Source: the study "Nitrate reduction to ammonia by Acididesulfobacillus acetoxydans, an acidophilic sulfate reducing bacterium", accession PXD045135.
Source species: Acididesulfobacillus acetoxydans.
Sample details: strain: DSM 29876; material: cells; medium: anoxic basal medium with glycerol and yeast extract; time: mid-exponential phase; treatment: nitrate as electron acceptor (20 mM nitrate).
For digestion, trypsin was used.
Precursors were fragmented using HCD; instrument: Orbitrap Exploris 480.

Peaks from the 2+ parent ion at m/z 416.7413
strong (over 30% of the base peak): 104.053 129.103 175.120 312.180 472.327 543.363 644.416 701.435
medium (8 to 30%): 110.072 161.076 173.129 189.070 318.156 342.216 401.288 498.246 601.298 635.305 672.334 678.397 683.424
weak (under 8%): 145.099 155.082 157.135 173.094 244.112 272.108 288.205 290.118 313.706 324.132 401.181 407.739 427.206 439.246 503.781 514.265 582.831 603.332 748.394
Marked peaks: {"175.120": "y1 +R", "288.205": "y2 +L", "401.288": "y3 +L", "472.327": "y4 +A", "543.363": "y5 +A", "644.416": "y6 +T", "701.435": "y7 +G", "189.070": "b2 +MG", "290.118": "b3 +T", "313.706": "y6-18^2+", "683.424": "y7-18", "342.216": "y7-18^2+", "272.108": "b3-18", "161.076": "a2", "407.739": "parent-18^2+", "145.099": "internal-TA-28", "155.082": "internal-TA-18", "173.094": "internal-TA", "104.053": "M immonium"}
Possible identities: {"MGTAALLR": "99%"}
Formula: C35H65N11O10S
Calculated monoisotopic mass: 831.4637 Da
Explained intensity: 64%
Bond coverage: 7 of 7
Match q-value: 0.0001
Protein: Amidohydrolase (DEACI_0623, A0A8S0WMQ7)
Protein positions: 176-183
Measured neutral mass: 831.468 Da
Order taken from the database: none
Probable second peptide in the scan: SLREDALKLHADHR [z=4] - y2 312.180, y3 427.206, y4 498.246, b5 601.298, y5 635.305, b6 672.334, y6 748.394